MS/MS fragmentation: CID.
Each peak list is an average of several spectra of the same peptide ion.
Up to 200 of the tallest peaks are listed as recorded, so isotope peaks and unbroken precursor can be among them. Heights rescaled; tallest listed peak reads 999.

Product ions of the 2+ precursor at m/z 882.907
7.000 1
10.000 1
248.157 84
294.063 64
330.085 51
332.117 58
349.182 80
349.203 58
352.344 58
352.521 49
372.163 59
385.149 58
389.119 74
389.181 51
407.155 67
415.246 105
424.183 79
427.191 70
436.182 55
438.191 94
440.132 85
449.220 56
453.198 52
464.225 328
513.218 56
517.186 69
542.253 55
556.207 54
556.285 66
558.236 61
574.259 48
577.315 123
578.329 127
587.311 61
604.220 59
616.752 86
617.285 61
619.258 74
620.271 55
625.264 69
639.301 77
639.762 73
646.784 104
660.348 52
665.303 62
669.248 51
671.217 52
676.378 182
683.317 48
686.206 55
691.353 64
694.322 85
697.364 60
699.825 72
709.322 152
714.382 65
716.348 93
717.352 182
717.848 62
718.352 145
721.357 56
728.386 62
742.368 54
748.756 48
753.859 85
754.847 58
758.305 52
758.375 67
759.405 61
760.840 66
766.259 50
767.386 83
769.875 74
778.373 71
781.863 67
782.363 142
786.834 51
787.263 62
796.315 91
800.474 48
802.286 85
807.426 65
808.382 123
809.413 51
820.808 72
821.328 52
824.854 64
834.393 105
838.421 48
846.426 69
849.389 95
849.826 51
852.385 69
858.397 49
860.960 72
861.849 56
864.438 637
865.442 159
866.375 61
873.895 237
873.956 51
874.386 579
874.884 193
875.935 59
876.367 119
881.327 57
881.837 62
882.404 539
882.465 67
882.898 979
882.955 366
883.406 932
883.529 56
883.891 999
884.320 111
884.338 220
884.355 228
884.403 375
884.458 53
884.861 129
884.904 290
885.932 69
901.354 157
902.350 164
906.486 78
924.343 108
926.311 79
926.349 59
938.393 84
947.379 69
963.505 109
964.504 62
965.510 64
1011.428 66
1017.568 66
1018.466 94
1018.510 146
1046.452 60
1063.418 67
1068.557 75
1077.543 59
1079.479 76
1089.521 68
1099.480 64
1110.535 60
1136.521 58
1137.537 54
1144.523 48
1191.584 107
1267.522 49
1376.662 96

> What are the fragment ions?
m/z 248.157: y2
m/z 349.203: y3
m/z 389.119: b4
m/z 464.225: y4
m/z 517.186: b5
m/z 577.315: y5
m/z 671.217: b7-NH3
m/z 676.378: y6
m/z 717.352: y14++
m/z 717.848: y14++ 13C
m/z 781.863: y15++
m/z 802.286: b8
m/z 807.426: y7
m/z 846.426: y8-H2O
m/z 864.438: y8
m/z 865.442: y8 13C
m/z 873.895: parent-H2O++
m/z 874.386: parent-NH3++
m/z 874.884: parent-NH3++ 13C
m/z 882.898: parent++
m/z 883.406: parent++ 13C
m/z 901.354: b9
m/z 902.350: b9 13C
m/z 963.505: y9
m/z 964.504: y9 13C
m/z 965.510: y9 13C2
m/z 1077.543: y10
m/z 1191.584: y11
m/z 1376.662: y13

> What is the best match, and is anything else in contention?
SDEGQGNNVGMVLDTTK (99%)

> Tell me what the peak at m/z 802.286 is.
Ion: b8. m/z: 802.286. Corresponds to the first 8 residues (SDEGQGNN), charge 1+.